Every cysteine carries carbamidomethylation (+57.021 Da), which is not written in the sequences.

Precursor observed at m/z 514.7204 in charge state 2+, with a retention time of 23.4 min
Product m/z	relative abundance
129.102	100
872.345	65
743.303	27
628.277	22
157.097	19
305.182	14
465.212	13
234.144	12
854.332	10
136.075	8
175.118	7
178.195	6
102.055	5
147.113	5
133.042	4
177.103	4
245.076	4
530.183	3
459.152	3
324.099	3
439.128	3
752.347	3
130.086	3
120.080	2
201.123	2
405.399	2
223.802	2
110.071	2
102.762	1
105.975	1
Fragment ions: 102.055 imm E; 129.102 a2; 130.086 y1-NH3; 133.042 imm C(cam); 136.075 imm Y; 147.113 y1; 157.097 b2; 234.144 y2; 245.076 internal-ED; 305.182 y3; 324.099 internal-YC; 439.128 internal-DYC; 465.212 y4; 628.277 y5; 743.303 y6; 854.332 y7-H2O; 872.345 y7
Candidate peptides:
  GVEDYCASK (prob. 0.99)
Elemental formula: C42H65N11O17S | Calculated monoisotopic mass: 1027.4281 Da | Mass error: -1.8 ppm | Bond coverage: 7 of 8 | Protein's organism: Homo sapiens | Measured neutral mass: 1027.426 Da | Order not shown by the fragments: G1-V2

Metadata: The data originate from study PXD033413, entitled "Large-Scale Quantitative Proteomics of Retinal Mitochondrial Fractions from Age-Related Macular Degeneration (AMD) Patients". The sample comes from Homo sapiens. Sample details: material: retinal pigment epithelium, organelle-enriched fraction; clinical group: early AMD (Minnesota Grading System stage 2). The proteins had been digested by trypsin. Run on Orbitrap Fusion Lumos.